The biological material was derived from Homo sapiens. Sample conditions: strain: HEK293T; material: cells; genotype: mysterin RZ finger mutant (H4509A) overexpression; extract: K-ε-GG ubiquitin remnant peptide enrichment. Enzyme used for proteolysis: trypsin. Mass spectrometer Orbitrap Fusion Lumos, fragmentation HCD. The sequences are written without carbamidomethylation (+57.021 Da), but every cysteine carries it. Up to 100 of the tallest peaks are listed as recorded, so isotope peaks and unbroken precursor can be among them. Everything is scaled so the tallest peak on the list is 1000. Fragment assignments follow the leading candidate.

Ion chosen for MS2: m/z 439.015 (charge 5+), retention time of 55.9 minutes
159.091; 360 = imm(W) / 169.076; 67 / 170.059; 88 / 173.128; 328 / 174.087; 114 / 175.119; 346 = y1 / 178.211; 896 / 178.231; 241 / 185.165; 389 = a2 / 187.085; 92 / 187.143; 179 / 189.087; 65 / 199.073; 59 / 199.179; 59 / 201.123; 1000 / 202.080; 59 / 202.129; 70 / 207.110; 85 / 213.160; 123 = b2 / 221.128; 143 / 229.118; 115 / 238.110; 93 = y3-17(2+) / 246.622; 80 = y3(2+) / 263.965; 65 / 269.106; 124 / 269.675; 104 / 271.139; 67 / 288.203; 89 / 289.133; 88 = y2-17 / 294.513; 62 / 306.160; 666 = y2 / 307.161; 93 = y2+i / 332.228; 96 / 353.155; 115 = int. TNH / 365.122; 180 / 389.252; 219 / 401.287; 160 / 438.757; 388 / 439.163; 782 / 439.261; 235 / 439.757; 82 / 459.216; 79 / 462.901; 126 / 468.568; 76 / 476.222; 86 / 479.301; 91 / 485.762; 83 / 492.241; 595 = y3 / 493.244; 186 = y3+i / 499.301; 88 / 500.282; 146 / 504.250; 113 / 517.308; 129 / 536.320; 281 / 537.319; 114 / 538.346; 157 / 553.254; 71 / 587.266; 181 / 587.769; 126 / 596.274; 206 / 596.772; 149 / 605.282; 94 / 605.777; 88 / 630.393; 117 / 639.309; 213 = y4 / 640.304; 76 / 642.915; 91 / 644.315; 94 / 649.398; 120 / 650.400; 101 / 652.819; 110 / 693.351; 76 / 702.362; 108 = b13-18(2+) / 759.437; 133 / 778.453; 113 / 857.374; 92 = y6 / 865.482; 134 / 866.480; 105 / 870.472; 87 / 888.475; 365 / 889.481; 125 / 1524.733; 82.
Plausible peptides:
- VLTNHIHTGHHSSMFWMR	high
Chemical formula: C97H143N31O24S2
Theoretical neutral mass: 2190.0364 Da
Explained intensity: 25%
Backbone bonds with an ion: 6 of 17
Protein's organism: Homo sapiens
Order not fixed by the main ion series: V1-L2, T3-S12, S13-M14